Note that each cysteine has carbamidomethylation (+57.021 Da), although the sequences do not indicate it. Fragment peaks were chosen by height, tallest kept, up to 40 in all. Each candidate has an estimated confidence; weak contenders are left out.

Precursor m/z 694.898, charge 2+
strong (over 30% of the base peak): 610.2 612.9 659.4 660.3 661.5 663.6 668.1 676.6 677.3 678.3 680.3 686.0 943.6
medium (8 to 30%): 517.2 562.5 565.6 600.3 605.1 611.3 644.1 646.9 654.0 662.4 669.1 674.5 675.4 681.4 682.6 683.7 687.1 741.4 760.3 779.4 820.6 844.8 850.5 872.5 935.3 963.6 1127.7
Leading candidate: GPASLLAVYAIASR (98%)
Explained intensity: 24%
Cleavages seen: 7 of 13
Stretches of unproven order: G1-L5, I11-A12, S13-R14
Peak assignments: 517.2: y_5+, 680.3: y_6+, 779.4: y_7+, 850.5: y_8+, 963.6: y_9+, 610.2: b_7+, 872.5: b_9+, 943.6: b_10+, 1127.7: b_12+, 686.0: precursor-H2O++

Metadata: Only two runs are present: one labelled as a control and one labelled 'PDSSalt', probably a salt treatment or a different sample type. Digestion of the proteins employed trypsin. MS/MS fragmentation: CID. Expect fragment mass errors of up to 0.5 m/z.